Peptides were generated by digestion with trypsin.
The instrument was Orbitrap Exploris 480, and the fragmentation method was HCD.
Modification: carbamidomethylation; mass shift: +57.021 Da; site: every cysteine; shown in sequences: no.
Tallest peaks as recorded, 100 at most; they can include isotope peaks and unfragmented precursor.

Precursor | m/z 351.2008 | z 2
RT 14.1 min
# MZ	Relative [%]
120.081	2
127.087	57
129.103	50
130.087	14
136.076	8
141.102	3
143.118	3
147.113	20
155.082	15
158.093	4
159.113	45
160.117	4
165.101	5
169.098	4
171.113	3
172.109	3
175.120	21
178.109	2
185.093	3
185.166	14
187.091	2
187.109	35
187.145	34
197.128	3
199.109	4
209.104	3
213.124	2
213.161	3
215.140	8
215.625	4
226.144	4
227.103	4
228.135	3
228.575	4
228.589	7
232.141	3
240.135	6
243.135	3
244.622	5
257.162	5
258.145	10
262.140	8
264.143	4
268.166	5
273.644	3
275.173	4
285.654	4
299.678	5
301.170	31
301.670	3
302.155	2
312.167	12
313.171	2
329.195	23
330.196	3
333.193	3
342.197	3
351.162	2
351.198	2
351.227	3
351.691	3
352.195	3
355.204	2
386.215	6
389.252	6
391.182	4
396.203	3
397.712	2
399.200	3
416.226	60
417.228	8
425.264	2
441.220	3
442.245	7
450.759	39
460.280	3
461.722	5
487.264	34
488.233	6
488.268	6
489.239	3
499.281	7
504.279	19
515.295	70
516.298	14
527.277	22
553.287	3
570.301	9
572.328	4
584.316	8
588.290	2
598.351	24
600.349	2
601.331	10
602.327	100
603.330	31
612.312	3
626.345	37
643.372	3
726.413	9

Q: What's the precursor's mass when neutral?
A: Take the m/z, subtract 1.00728, multiply what remains by 2, and you get 700.387 Da.

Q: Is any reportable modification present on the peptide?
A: Nope.

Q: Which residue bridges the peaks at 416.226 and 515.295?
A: The step is 99.069; valine (V) has residue mass 99.068 and matches it.

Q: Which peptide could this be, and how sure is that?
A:
* VSVSPGR (99%)

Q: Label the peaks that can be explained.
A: 602.327 (y6+); 515.295 (y5+); 416.226 (y4+); 159.113 (a2+); 187.109 (b2+); 603.330 (y6+ iso1); 329.195 (y3+); 175.120 (y1+); 516.298 (y5+ iso1); 312.167 (y3-NH3+); 417.228 (y4+ iso1); 584.316 (y6-H2O+); 268.166 (b3-H2O+); 169.098 (b2-H2O+); 158.093 (y1-NH3+); 160.117 (a2+ iso1); 232.141 (y2+); 399.200 (y4-NH3+); 330.196 (y3+ iso1); 342.197 (prec-H2O++); 313.171 (y3-NH3+ iso1)

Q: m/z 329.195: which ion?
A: That peak, m/z 329.195, is y3+: the last 3 residues (PGR), charge 1+.